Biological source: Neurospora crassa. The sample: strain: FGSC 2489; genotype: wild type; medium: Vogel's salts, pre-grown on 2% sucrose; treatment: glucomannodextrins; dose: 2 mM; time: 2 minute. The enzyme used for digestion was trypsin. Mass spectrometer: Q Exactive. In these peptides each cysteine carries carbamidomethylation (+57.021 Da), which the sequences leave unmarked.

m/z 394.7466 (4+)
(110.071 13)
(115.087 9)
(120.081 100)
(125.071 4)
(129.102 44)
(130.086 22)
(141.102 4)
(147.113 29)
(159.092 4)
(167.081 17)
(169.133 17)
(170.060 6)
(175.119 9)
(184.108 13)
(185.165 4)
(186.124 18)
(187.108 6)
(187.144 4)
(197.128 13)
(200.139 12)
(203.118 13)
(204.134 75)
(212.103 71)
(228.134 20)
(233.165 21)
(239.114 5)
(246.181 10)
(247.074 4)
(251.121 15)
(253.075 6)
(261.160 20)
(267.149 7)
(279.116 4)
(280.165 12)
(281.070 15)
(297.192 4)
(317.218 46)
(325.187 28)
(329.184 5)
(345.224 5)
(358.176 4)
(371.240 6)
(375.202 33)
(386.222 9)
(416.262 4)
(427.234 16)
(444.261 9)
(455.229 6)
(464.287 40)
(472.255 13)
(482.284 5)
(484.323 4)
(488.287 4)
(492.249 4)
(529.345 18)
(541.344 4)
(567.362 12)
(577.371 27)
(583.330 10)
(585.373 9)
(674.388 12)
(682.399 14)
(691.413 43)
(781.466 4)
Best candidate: RITLTLPVVTHAVR, good, 90%
Modifications: none | Molecular formula: C71H126N22O18 | Intensity explained: 12% | Source protein: 6-phosphogluconolactonase (ppm-1, Q7RYP0) | Species: Neurospora crassa | Precursor neutral mass: 1574.957 Da | Residues the ladder does not order: R1-T3, L6-P7, A12-V13
Ion assignments:
ion	m/z
y1+	175.119
y3+	345.224
y4+	482.284
y5+	583.330
y6+	682.399
y7+	781.466
y7+++	261.160
b3+	371.240
b3++	186.124
b4+	484.323
b5+	585.373
b5-H2O+	567.362
H immonium	110.071